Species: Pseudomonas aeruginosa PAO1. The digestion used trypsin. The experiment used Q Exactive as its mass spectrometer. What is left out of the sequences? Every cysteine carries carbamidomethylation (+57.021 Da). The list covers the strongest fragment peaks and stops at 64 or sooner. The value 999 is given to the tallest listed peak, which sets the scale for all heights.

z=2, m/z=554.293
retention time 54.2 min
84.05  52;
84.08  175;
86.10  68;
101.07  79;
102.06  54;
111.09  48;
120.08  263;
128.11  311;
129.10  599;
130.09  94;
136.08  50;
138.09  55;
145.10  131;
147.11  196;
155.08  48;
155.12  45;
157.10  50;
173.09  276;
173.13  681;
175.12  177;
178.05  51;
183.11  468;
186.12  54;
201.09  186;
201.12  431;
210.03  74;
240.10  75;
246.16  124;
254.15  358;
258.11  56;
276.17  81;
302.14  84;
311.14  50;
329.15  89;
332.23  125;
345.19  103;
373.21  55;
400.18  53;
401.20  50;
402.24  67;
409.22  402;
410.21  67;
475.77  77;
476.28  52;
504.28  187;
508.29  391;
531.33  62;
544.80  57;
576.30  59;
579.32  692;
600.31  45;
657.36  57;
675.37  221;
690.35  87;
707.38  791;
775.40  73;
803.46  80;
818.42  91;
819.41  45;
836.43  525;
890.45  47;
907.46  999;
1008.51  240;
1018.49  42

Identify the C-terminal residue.
Arginine [R].

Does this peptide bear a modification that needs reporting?
No reportable modification.

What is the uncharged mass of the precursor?
1106.571 Da, where the mass equals 2 times (m/z − 1.00728).

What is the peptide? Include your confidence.
VTAEQAVYAR
Assignment confidence: 99%

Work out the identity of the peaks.
175.12: y1, 246.16: y2, 409.22: y3, 508.29: y4, 579.32: y5, 707.38: y6, 836.43: y7, 907.46: y8, 1008.51: y9, 201.12: b2, 401.20: b4, 690.35: y6-NH3, 818.42: y7-H2O, 183.11: b2-H2O, 254.15: b3-H2O, 173.13: a2, 373.21: a4, 145.10: int. TA-CO, 155.08: int. TA-H2O, 173.09: int. TA, 201.09: int. AE, 240.10: int. EQ-H2O, 258.11: int. EQ, 302.14: int. TAE, 311.14: int. AEQ-H2O, 329.15: int. AEQ, 400.18: int. AEQA, 84.05: immonium E-H2O, 101.07: immonium Q, 102.06: immonium E, 136.08: immonium Y
Further peaks fit a co-eluting peptide: VGFKVEDGKK/2 at m/z 553.81, with 147.11: y1, 157.10: b2, 332.23: y3, 531.33: b5, 675.37: y6, 803.46: y7